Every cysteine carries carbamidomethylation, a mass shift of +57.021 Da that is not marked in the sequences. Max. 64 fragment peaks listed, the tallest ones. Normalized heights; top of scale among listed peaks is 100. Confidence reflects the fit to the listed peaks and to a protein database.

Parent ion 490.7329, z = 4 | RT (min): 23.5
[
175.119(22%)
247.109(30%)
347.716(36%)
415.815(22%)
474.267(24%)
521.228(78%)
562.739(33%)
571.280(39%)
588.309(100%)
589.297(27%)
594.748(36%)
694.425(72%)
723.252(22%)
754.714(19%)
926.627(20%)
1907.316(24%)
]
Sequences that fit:
- KIHDTSDEDM(ox)AINGLER (probable)
Modified residues: oxidation on M10
Molecular formula: C79H130N24O32S
Calculated monoisotopic mass: 1958.9004 Da
Mass error: +1.1 ppm
Taxon: Saccharomyces cerevisiae
Observed mass: 1958.902 Da
Order not fixed by the main ion series: K1-D9, A11-I12, G14-E16
Annotated peaks:
588.309 y5+
521.228 b9++
571.280 y5-NH3+
594.748 b10++
474.267 y4+
175.119 y1+

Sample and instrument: The sample analysed here came from Saccharomyces cerevisiae. Sample conditions: method: Orbitrap Fusion Lumos, C-terminal FLAG tag dataset. Enzyme: trypsin.